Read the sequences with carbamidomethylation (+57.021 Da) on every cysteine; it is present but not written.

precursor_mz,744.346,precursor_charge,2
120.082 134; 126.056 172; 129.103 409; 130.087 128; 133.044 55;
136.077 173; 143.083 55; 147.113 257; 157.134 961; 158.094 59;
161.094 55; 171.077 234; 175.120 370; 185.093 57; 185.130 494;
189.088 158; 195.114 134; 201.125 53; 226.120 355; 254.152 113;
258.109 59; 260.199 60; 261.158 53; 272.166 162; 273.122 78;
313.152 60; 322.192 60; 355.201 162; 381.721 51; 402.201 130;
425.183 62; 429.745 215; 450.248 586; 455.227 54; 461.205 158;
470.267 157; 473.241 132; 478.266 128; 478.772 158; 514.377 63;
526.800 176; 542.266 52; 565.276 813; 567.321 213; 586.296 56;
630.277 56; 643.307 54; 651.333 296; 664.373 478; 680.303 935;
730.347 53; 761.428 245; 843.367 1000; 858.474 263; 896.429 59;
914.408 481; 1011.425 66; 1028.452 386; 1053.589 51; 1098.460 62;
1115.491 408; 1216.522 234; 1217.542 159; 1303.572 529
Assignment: AISTSNAYN(deam)DQFR
Posterior probability: 0.99
Other possibilities: none found
Modified residues: deamidation on N9; Molecular formula: C63H94N18O24; Calculated monoisotopic mass: 1486.6688 Da; Intensity explained: 62%; Bond coverage: 11 of 12; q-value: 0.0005; Residues whose order the peaks leave open: A1-I2
Assignments: 843.37 y6; 157.13 a2; 680.30 y5; 565.28 y4; 450.25 y3; 1303.57 y11; 185.13 b2; 914.41 y7; 1115.49 y9; 1028.45 y8; 175.12 y1; 171.08 internal-ST-H2O; 1216.52 y10; 136.08 immonium Y; 272.17 b3; 355.20 b4-H2O; 189.09 internal-ST; 120.08 immonium F; 254.15 b3-H2O; 273.12 internal-SNA; 1011.43 y8-NH3; 1098.46 y9-NH3; 322.19 y2; 158.09 y1-NH3; 161.09 internal-ST-CO; 201.13 internal-IS

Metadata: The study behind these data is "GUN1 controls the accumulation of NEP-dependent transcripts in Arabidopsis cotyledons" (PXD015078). organism=Arabidopsis thaliana. Experimental condition: strain: Col-0; genotype: wild type; material: seedlings (cotyledons); treatment: lincomycin; time: 6 days after sowing; extract: soluble protein fraction. The proteins had been digested by trypsin. The instrument was Q Exactive.